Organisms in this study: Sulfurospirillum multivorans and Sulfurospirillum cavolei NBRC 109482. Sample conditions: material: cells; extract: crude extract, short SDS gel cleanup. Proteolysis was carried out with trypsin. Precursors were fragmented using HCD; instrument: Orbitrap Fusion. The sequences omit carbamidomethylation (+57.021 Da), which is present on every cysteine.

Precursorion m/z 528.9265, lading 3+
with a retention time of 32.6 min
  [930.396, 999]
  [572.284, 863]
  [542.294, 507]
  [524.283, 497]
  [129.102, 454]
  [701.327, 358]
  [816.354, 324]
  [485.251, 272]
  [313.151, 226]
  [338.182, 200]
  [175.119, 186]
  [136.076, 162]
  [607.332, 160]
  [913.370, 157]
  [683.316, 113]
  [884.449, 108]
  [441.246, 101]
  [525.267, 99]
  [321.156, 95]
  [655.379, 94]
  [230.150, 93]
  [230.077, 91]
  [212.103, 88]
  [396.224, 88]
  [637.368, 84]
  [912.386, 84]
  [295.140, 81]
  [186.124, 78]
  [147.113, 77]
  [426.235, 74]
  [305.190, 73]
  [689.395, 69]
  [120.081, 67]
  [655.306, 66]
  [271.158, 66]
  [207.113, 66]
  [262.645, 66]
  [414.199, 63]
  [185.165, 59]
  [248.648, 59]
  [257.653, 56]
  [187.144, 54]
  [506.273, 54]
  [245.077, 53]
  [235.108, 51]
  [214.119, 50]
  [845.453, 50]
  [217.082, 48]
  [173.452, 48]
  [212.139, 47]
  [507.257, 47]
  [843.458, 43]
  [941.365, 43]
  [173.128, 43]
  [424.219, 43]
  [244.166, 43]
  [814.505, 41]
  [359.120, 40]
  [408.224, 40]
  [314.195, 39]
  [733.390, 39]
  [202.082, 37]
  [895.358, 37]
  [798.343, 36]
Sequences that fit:
  KTPNTINDESFYR (near certain)
Chemical formula: C69H105N19O24; Calculated mass: 1583.7580 Da; Explained intensity: 78%; Neutral mass: 1583.758 Da; Stretches of unproven order: K1-T2, P3-N4
Marked peaks: Imm-F 120.08 | Imm-Y 136.08 | y1 175.12 | int ND-CO 202.08 | int SF-CO 207.11 | int PN 212.10 | b2-H2O 212.14 | int ES 217.08 | int ND 230.08 | b2 230.15 | int SF 235.11 | int DE 245.08 | b5-H2O^2 262.65 | int TPN-H2O 295.14 | int TPN 313.15 | y2-NH3 321.16 | y2 338.18 | int NDE 359.12 | int TPNT 414.20 | b4-NH3 424.22 | int PNTI 426.24 | b4 441.25 | y3 485.25 | b5-H2O 524.28 | b5-NH3 525.27 | b5 542.29 | y4 572.28 | b6-H2O 637.37 | int PNTIND 655.31 | b6 655.38 | y5-H2O 683.32 | y5 701.33 | y6-H2O 798.34 | y6 816.35 | b8 884.45 | y7-H2O 912.39 | y7-NH3 913.37 | y7 930.40